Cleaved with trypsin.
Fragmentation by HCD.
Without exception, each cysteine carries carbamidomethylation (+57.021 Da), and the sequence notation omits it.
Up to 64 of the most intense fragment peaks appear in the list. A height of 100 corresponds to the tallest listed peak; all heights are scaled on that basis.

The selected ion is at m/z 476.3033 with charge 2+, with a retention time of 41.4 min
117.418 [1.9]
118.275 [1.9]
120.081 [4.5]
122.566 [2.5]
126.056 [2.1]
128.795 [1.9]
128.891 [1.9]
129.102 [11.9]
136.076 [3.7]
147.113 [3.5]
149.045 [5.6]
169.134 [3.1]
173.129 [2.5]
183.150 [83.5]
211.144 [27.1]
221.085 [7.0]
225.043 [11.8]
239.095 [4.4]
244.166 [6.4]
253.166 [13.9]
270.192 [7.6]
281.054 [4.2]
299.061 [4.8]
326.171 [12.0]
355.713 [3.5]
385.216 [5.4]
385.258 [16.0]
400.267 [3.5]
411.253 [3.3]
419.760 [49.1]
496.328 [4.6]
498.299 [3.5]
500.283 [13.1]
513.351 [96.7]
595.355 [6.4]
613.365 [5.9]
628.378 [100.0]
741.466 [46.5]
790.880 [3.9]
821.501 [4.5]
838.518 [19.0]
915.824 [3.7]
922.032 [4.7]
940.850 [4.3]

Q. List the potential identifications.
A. LPLDLRPK - 0.99

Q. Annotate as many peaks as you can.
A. 147.113 (y1), 244.166 (y2), 400.267 (y3), 513.351 (y4), 628.378 (y5), 741.466 (y6), 838.518 (y7), 419.760 (y7++), 211.144 (b2), 129.102 (y1-H2O), 496.328 (y4-NH3), 411.253 (y7-NH3++), 183.150 (a2), 270.192 (int(LR)), 326.171 (int(PLD)), 595.355 (int(PLDLR))

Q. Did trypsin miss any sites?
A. No, none.